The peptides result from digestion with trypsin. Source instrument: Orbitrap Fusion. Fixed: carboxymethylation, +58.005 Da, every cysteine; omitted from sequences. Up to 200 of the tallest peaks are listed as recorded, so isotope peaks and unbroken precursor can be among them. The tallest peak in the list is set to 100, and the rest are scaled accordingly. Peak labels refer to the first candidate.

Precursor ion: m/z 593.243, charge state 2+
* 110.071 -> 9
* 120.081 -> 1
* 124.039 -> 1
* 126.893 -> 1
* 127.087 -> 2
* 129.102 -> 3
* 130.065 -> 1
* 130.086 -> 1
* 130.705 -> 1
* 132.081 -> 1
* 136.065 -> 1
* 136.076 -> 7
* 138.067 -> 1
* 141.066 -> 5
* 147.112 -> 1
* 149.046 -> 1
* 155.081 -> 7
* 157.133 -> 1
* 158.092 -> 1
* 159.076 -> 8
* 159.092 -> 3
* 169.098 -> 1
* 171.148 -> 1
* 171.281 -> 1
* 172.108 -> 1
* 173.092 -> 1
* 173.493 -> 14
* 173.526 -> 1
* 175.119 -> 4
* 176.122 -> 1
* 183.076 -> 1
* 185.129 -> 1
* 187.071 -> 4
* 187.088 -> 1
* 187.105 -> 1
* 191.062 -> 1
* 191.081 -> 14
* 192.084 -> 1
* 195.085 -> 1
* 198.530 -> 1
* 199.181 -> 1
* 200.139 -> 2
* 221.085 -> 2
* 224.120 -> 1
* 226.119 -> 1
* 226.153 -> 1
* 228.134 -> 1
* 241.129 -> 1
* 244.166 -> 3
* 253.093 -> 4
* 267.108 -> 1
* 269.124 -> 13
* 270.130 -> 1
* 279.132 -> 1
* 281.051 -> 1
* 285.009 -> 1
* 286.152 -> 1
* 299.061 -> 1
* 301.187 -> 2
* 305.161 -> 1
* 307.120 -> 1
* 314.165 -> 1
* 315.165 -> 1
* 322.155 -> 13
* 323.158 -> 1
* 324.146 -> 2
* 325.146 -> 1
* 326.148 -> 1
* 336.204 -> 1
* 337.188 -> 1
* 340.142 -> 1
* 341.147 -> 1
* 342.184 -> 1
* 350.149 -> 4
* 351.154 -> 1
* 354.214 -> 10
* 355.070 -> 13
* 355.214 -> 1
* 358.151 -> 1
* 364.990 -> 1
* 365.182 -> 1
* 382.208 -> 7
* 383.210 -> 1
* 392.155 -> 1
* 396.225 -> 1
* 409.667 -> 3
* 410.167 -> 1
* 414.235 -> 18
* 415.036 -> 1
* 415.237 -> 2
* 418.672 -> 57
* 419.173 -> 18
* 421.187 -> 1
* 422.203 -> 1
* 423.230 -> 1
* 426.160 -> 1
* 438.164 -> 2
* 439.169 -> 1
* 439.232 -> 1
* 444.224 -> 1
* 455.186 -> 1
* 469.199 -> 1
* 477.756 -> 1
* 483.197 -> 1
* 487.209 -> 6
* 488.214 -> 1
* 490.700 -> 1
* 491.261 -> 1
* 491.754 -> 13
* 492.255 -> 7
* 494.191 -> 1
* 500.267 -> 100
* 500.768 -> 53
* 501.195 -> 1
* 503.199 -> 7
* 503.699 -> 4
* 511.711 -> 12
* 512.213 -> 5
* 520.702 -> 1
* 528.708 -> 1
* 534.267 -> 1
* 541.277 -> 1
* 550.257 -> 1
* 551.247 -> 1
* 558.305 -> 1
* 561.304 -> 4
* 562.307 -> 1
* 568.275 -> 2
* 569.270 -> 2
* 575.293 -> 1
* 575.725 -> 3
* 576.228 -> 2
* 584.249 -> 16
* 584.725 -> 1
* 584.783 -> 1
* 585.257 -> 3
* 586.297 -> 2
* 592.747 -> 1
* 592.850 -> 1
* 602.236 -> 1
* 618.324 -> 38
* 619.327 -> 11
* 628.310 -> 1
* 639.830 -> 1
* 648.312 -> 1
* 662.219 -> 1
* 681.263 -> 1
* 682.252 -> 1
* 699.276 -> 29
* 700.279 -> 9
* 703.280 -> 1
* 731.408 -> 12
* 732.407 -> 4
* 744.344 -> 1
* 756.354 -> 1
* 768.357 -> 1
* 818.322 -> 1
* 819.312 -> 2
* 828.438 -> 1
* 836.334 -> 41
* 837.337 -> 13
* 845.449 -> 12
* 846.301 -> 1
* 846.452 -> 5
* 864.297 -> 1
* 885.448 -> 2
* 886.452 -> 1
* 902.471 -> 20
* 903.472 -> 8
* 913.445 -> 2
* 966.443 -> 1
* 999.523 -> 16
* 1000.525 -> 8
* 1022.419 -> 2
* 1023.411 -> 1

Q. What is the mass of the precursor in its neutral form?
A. First m/z − 1.00728, then × 2: 1184.471 Da.

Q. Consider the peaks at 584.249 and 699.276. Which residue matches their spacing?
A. Taking the difference yields 115.027, in agreement with aspartate (D), residue mass 115.027.

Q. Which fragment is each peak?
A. 175.12 y(1); 483.20 y(3); 584.25 y(4); 699.28 y(5); 836.33 y(6); 418.67 y(6)²⁺; 1022.42 y(7); 511.71 y(7)²⁺; 350.15 b(2); 487.21 b(3); 602.24 b(4); 703.28 b(5); 864.30 b(6); 158.09 y(1)-NH3; 305.16 y(2)-NH3; 681.26 y(5)-H2O; 682.25 y(5)-NH3; 818.32 y(6)-H2O; 819.31 y(6)-NH3; 409.67 y(6)-H2O²⁺; 503.20 y(7)-NH3²⁺; 469.20 b(3)-H2O; 322.16 a(2); 584.73 p-NH3²⁺; 439.17 WHD internal; 110.07 imm. H; 120.08 imm. F; 136.08 imm. Y; 159.09 imm. W; 176.12 y(1) isotope; 323.16 a(2) isotope; 351.15 b(2) isotope; 410.17 y(6)-H2O²⁺ isotope; 419.17 y(6)²⁺ isotope; 488.21 b(3) isotope; 503.70 y(7)-NH3²⁺ isotope; 512.21 y(7)²⁺ isotope; 585.26 y(4) isotope; 700.28 y(5) isotope; 837.34 y(6) isotope

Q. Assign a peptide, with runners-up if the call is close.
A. YWHDTCFR
Match probability: 99%
Next best: none